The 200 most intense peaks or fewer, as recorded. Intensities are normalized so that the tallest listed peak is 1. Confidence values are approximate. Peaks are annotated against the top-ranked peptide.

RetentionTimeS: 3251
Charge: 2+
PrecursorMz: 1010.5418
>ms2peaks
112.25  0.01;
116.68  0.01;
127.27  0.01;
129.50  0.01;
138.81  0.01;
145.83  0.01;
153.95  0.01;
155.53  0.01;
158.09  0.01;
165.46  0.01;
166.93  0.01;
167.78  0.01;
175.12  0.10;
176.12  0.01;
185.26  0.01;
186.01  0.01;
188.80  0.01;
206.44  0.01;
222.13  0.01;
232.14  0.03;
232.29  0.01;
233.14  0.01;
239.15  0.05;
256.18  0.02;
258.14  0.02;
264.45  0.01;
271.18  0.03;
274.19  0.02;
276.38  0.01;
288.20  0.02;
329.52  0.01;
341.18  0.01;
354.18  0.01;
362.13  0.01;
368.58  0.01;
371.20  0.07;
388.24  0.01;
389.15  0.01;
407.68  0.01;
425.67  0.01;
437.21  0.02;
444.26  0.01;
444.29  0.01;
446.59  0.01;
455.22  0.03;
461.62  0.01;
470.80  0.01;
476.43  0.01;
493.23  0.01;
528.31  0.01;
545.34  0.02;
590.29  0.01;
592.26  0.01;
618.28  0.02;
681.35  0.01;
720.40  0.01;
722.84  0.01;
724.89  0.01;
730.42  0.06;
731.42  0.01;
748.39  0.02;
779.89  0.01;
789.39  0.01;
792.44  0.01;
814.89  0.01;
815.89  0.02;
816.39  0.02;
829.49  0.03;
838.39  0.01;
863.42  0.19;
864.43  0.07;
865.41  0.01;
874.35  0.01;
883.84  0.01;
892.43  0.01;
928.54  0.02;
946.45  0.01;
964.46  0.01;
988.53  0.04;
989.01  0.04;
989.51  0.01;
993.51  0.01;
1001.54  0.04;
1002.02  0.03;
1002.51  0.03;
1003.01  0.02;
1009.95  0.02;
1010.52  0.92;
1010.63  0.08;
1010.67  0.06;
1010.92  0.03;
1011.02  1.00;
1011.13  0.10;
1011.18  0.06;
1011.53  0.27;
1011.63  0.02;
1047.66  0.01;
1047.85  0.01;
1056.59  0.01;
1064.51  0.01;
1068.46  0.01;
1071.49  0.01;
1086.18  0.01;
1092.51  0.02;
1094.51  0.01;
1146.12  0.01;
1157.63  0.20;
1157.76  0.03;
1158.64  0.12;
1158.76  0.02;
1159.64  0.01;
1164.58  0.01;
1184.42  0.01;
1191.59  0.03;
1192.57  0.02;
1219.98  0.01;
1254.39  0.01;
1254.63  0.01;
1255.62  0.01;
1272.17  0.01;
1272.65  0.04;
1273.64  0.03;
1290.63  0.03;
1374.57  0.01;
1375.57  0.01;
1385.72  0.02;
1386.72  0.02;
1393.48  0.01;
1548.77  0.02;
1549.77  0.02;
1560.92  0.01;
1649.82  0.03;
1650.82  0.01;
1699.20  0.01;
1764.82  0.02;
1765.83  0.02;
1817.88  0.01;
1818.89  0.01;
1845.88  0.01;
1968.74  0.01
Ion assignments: 175.12 [y1+], 288.20 [y2+], 444.29 [y4+], 545.34 [y5+], 730.42 [y7+], 829.49 [y8+], 928.54 [y9+], 256.18 [b2+], 371.20 [b3+], 748.39 [b6+], 863.42 [b7+], 964.46 [b8+], 1092.51 [b9+], 1191.59 [b10+], 158.09 [y1-NH3+], 271.18 [y2-NH3+], 528.31 [y5-NH3+], 239.15 [b2-NH3+], 354.18 [b3-NH3+], 455.22 [b4-NH3+], 618.28 [b5-NH3+], 946.45 [b8-H2O+], 1272.65 [b11-H2O+], 779.89 [b14-H2O++], 720.40 [a6+], 1001.54 [parent-H2O++], 1002.02 [parent-NH3++], 258.14 [int TGV], 493.23 [int DTYL], 176.12 [y1+ iso1], 864.43 [b7+ iso1], 1002.51 [parent-NH3++ iso1], 1003.01 [parent-NH3++ iso2]
Putative peptide: VRDTYLDTQVVGQTGVIR
Estimated confidence: very high
Modified residues: none; Monoisotopic mass: 2019.0749 Da; Intensity explained: 21%; Cleavages seen: 12 of 17; From protein: Transcription elongation factor SPT5 (SUPT5H, O00267); Precursor neutral mass: 2019.069 Da; Stretches of unproven order: V1-R2, T4-L6, G12-Q13, G15-V16

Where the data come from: The origin of the sample is Homo sapiens. Sample details: clinical group: histologically normal; time: adult; material: ovary; extract: basic reversed-phase peptide fractionation; method: basic reversed-phase fractionation, LTQ Orbitrap Elite; fraction: 11. Digestion protease: trypsin. Fragmentation used: HCD.